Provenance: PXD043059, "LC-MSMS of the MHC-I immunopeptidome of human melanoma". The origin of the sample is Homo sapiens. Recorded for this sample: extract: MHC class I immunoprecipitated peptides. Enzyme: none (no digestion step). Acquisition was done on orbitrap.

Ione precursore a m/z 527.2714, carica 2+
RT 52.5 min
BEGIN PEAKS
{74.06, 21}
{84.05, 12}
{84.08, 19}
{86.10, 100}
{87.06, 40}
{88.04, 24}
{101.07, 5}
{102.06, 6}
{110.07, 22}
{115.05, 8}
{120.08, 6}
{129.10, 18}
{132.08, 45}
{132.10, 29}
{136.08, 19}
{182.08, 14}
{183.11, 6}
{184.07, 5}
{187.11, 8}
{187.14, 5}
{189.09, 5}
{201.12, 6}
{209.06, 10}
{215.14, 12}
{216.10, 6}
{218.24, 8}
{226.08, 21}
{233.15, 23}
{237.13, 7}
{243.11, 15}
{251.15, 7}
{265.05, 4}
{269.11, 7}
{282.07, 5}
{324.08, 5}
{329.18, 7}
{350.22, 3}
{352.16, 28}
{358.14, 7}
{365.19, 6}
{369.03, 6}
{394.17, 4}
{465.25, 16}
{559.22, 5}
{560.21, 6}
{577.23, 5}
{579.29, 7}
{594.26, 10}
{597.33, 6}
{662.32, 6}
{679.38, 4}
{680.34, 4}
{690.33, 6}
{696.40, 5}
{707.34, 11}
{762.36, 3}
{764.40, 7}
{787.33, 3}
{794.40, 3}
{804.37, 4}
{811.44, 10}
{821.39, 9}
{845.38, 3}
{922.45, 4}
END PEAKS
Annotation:
  132.10 y1
  233.15 y2
  597.33 y5
  696.40 y6
  811.44 y7
  243.11 b2
  358.14 b3
  594.26 b5
  707.34 b6
  821.39 b7
  922.45 b8
  215.14 y2-H2O
  329.18 y3-H2O
  679.38 y6-NH3
  794.40 y7-NH3
  226.08 b2-NH3
  577.23 b5-NH3
  690.33 b6-NH3
  804.37 b7-NH3
  87.06 a1
  216.10 int NT
  237.13 int VH
  251.15 int HI
  350.22 int VHI
  352.16 int DVH
  365.19 int HIN
  465.25 int DVHI
  74.06 imm. T
  84.05 imm. Q-NH3
  86.10 imm. L/I
  88.04 imm. D
  101.07 imm. Q
  110.07 imm. H
Assignment: NQDVHINTI
Conf.: confident
PTMs: none; Molecular formula: C44H72N14O16; Mass error: +3.0 ppm; Share of listed intensity explained: 65%; Bonds covered: 7 of 8; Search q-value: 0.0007; Species: Homo sapiens